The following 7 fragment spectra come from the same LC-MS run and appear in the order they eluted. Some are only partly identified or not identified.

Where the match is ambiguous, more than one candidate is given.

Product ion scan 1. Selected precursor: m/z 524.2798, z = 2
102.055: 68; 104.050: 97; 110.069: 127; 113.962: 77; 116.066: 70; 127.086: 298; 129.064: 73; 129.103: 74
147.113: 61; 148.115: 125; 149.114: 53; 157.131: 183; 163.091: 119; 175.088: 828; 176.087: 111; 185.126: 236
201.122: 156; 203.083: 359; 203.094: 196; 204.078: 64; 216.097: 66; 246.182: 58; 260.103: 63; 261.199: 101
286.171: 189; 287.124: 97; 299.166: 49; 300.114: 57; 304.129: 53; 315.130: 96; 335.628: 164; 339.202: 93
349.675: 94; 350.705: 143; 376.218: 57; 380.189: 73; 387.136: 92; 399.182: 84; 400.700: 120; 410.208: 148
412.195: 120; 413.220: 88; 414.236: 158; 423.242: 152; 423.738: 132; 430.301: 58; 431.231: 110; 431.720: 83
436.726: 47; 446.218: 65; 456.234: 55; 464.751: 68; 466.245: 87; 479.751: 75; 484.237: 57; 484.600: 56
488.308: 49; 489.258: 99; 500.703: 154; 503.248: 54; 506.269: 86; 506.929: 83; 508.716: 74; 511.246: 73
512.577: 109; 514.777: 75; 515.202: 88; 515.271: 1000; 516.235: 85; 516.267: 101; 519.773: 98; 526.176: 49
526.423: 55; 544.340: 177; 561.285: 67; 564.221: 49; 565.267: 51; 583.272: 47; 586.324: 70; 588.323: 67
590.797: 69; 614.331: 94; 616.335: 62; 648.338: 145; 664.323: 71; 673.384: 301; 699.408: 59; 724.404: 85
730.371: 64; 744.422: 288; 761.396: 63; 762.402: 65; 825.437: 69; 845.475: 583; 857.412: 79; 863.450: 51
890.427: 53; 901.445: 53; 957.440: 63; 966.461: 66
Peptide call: AMTAENLAVK
Confidence: 99%
Not ruled out: none found
Fragment assignments: precursor-18^2 515.271, a2 175.088, y8 845.475, b2 203.083, y6 673.384, y7 744.422, y5 544.340, y8-18^2 414.236, y8^2 423.242, immonium M 104.050, internal-AEN 315.130, y9-18^2 479.751, y1-18 129.103, immonium E 102.055, y1 147.113, y2 246.182, y4 430.301, b3 304.129, b9 901.445

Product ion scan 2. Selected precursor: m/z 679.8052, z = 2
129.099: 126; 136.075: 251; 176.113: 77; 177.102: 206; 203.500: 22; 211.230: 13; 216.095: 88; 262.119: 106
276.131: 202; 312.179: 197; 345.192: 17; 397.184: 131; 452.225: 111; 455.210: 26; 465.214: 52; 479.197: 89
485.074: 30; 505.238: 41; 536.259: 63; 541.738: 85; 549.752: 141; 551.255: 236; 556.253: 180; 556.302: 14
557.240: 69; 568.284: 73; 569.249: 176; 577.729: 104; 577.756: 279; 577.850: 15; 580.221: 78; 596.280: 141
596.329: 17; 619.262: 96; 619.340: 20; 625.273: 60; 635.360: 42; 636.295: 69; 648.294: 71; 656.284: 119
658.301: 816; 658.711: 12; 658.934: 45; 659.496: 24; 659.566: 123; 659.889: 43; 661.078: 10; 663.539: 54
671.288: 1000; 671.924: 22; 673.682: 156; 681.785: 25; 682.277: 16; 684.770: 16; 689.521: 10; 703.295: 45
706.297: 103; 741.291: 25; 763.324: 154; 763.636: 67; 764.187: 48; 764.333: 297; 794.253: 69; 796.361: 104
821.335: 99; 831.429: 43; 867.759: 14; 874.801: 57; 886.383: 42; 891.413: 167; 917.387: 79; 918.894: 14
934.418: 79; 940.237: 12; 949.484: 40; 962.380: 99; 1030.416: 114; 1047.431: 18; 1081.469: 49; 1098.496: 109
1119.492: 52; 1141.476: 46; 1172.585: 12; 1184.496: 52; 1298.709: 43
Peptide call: GFGYK[+43.0058]GSC[+57.0215]FHR
Confidence: 45%
Not ruled out: [+43.0058]-GFGYKGSC[+57.0215]FHR (35%)
Positional isomers that this scan does not fully resolve.
Fragment assignments (best match): precursor-17^2 671.288, y9^2 577.756, immonium Y 136.075, a2 177.102, y2 312.179, y9-17^2 569.249, y6 763.324, b5 596.280, b9-17 1030.416, b3 262.119, y5 706.297, y7-17 917.387, y7 934.418, a5 568.284, b10 1184.496, b9 1047.431

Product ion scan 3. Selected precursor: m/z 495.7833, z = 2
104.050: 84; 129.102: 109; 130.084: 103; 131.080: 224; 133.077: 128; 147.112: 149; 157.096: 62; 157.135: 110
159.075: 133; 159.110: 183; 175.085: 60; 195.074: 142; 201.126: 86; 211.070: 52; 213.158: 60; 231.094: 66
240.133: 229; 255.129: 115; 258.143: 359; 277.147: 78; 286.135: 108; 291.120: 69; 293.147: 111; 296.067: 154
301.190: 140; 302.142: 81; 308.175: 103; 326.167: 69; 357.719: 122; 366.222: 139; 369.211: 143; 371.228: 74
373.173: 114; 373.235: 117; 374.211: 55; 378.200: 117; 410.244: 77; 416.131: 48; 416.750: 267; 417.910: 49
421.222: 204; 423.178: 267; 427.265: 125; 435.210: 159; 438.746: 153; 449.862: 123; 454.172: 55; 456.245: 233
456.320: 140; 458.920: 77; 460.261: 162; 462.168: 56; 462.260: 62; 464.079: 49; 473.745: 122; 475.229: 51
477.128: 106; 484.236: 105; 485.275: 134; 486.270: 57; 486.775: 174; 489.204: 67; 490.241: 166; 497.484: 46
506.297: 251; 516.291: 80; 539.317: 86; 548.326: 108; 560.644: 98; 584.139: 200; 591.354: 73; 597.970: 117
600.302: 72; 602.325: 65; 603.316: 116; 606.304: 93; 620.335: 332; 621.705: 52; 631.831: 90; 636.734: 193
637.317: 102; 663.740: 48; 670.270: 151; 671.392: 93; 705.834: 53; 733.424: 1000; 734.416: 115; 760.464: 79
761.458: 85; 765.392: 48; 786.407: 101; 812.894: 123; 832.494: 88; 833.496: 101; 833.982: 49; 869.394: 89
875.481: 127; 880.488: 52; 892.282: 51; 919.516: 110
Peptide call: ASVLNPYVK
Confidence: 99%
Not ruled out: none found
Fragment assignments: y6 733.424, b3 258.143, y5 620.335, y7^2 416.750, y4 506.297, b3-18 240.133, a2 131.080, precursor-18^2 486.775, y8^2 460.261, y1 147.112, b5 485.275, b2 159.075, y5-17 603.316, y8 919.516, y1-18 129.102, y1-17 130.084, y7 832.494, b4 371.228

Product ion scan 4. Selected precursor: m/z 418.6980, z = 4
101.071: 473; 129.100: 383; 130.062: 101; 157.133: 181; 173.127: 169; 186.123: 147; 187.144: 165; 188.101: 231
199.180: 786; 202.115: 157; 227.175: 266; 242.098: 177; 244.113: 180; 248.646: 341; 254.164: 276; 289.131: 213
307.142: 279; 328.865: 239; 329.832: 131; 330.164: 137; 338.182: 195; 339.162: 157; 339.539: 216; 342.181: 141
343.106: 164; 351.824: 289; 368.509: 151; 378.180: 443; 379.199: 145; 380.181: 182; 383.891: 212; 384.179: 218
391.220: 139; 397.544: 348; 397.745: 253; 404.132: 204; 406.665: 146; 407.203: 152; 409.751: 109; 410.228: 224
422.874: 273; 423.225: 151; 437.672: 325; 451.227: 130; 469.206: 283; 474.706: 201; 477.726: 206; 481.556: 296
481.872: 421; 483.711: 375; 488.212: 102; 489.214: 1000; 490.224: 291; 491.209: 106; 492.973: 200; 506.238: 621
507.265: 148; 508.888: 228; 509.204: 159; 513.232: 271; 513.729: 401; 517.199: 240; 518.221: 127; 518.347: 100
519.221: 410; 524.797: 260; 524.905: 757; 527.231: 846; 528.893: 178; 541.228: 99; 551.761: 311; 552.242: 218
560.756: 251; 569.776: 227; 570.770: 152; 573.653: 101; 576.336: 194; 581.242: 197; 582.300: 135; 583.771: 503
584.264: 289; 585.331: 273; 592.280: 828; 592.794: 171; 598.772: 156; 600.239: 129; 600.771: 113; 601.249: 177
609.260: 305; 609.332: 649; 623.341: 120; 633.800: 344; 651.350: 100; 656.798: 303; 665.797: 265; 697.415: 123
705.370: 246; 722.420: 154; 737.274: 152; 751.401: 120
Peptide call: VNQIGSVTESLQAC[+57.0215]K and a calcium ion in place of two protons (+37.947 Da), position not fixed by the fragments
Confidence: 20%
Not ruled out: VNQIGSVTESIQAC[+57.0215]K, carrying a calcium ion in place of two protons (+37.947 Da) at an undetermined site (5%)
Leucine and isoleucine cannot be told apart here.
Fragment assignments (best match): y4-17 489.214, y4 506.238, immonium Q 101.071, y3 378.180, y11^2 609.260, y12-18^2 656.798, y2 307.142, y12^2 665.797, y2-18 289.131, a2 186.123, b3 342.181

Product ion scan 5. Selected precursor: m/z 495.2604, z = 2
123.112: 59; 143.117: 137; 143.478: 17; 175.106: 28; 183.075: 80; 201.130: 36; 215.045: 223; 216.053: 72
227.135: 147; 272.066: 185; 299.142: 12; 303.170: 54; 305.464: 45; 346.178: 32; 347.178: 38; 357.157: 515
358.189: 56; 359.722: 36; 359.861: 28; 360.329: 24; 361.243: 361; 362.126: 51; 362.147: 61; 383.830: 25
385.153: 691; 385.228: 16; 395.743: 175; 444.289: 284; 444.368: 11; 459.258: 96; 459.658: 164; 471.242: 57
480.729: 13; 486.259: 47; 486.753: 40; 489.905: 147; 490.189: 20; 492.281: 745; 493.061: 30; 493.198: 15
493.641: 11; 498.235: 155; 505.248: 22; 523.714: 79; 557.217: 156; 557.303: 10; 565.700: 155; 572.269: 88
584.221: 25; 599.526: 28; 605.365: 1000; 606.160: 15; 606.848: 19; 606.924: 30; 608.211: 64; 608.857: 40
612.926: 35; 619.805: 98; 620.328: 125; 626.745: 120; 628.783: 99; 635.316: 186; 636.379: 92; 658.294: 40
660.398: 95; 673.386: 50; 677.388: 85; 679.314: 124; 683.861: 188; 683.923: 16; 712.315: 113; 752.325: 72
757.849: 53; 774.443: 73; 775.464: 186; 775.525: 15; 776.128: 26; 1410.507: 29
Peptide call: C[+39.9949]AGLLMTLK
Confidence: 45%
Not ruled out: none found
Fragment assignments: y5 605.365, y4 492.281, b4 385.153, a4 357.157, y3 361.243, b2 215.045, y7 775.464, b3 272.066, b5 498.235, b7-18 712.315, internal-LLMT 459.258, precursor-18^2 486.259, precursor-17^2 486.753, y6^2 359.722, internal-LMT 346.178

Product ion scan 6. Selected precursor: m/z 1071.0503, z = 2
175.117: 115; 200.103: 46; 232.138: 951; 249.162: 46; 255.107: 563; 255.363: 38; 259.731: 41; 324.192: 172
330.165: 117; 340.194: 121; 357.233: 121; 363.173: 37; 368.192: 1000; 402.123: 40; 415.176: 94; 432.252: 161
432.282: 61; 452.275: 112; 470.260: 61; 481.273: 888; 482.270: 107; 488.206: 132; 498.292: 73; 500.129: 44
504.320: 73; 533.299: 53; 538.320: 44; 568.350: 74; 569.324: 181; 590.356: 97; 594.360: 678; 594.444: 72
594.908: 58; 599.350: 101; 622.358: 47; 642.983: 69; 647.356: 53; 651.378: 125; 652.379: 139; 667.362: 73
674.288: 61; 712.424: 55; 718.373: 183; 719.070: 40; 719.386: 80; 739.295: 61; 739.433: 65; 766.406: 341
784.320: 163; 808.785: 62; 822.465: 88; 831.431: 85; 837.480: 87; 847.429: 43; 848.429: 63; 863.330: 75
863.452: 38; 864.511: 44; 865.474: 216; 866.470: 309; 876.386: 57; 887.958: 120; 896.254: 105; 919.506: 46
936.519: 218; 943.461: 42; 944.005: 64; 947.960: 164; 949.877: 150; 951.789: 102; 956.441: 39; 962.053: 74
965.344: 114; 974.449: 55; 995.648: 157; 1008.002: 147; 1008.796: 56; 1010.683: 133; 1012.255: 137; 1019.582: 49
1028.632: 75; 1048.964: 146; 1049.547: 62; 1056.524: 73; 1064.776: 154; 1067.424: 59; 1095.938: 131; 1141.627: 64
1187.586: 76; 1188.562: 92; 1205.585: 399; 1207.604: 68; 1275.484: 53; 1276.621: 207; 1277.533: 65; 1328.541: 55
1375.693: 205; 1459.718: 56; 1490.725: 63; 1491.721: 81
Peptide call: [+43.0058]-PGGLLLGDVAPNFEANTTVGR
Confidence: 90%
Not ruled out: none found
Fragment assignments: b4 368.192, y2 232.138, b5 481.273, b6 594.360, b3 255.107, y11 1205.585, b8 766.406, b10 936.519, b9 865.474, y12 1276.621, y13 1375.693, y7 718.373, y4 432.252, b7 651.378, a4 340.194, y1 175.117, y11-17 1188.562, a9 837.480, y14 13C 1491.721, y11-18 1187.586, y18^2 944.005, y14 1490.725, y5 533.299, y6 647.356, y8 847.429

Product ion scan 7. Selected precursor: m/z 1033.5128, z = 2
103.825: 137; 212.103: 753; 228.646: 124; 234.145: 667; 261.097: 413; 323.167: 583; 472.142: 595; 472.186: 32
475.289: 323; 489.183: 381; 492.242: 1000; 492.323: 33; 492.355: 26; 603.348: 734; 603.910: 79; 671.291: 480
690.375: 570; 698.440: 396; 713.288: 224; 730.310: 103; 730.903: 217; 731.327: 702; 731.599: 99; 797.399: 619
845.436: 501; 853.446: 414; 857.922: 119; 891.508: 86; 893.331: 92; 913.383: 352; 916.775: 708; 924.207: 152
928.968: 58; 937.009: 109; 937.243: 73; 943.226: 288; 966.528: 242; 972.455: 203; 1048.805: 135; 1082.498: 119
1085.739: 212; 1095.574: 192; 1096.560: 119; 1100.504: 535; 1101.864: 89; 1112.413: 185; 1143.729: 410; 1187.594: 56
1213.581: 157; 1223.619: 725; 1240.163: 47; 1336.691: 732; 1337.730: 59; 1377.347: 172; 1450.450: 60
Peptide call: [+43.0058]-NMAEQIIQEIYSQIQSK
Confidence: 65%
Not ruled out: none found
Fragment assignments: internal-IYSQ 492.242, y5 603.348, y11 1336.691, y10 1223.619, y2 234.145, b4-17 472.142, y6 690.375, b9 1100.504, y14-17^2 845.436, y7 853.446, a2 261.097, b4 489.183, y4 475.289, y8 966.528, b6-17 713.288, y9 1095.574, b10 1213.581, b9-18 1082.498, b6 730.310

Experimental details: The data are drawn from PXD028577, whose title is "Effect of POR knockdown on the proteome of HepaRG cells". The specimen is from Homo sapiens. Proteomic effects of CRISPR/Cas9-mediated POR knockdown in the human hepatic cell line HepaRG were studied. Two independent POR knockdown lines were compared with a vector control line using label-free LC-MS/MS, with three biological replicates each. The protease used was trypsin. Instrument = 6550 iFunnel Q-TOF LC/MS.